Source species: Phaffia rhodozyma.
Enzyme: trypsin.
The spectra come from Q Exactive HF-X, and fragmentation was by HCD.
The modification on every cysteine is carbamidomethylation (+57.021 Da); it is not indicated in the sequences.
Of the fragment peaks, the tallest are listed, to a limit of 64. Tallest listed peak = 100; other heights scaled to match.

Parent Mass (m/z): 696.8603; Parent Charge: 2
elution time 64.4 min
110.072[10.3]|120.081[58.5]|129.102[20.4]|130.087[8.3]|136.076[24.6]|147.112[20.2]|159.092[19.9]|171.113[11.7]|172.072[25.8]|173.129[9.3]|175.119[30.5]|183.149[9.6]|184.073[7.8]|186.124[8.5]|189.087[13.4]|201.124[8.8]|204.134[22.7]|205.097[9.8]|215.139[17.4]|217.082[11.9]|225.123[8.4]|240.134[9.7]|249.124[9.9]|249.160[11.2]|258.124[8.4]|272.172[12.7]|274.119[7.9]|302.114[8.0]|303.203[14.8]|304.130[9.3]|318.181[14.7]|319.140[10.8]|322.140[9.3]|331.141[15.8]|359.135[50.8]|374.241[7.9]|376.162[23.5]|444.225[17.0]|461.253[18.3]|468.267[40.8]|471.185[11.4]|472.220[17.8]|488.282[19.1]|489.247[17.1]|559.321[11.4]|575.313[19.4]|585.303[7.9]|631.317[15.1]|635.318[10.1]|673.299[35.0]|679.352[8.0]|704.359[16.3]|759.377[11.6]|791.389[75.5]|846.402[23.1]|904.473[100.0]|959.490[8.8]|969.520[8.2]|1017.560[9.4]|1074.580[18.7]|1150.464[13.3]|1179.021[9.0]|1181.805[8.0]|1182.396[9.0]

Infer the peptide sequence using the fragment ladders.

Given a precursor m/z of 696.8603 and a charge of 2+, the neutral mass equals 1391.706 Da.

For the y series, read from the C-terminus and start from water plus a proton (19.018):
y1 147.112: +128.094 = K
y2 204.134: +57.022 = G
y3 303.203: +99.069 = V
y4 374.241: +71.038 = A
y 488.282: +114.041 = maybe N, or G + G
y 575.313: +87.031 = S
y 704.359: +129.046 = E
y 791.389: +87.030 = S
y 904.473: +113.084 = L/I
y 1017.560: +113.087 = L/I
y 1074.580: +57.020 = G
Taking the last y ion from MH+ leaves 318.13 = residues not identified by this step

b fragments, read from the N-terminus, starting with one proton (1.007):
b2 172.072: +171.065 = a gap, perhaps G + N
b3 319.140: +147.068 = F
b4 376.162: +57.022 = G
b5 489.247: +113.085 = L/I

Result: [171.065]FGLLSES[114.041]AVGK, incomplete where a mass is shown. Read L as L or I.

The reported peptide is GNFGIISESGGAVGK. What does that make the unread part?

171.065: GN, 171.064 by calculation
114.041: GG, 114.043 by calculation
The whole peptide comes to 1391.704 Da, against 1391.706 measured.

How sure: high
Fragment assignments:
- Imm-F, 120.08
- y1-H2O, 129.10
- y1-NH3, 130.09
- y1, 147.11
- int GI, 171.11
- b2, 172.07
- int IS-CO, 173.13
- y2-H2O, 186.12
- int SE-CO, 189.09
- int IS, 201.12
- y2, 204.13
- int FG, 205.10
- int SE, 217.08
- b3-NH3, 302.11
- y3, 303.20
- int FGI, 318.18
- b3, 319.14
- b4-NH3, 359.14
- y4, 374.24
- b4, 376.16
- y10-NH3(2+), 444.23
- a5, 461.25
- b5-NH3, 472.22
- y6, 488.28
- b5, 489.25
- y7, 575.31
- b6-NH3, 585.30
- y8, 704.36
- y9, 791.39
- y10, 904.47
- y11, 1017.56
- y12, 1074.58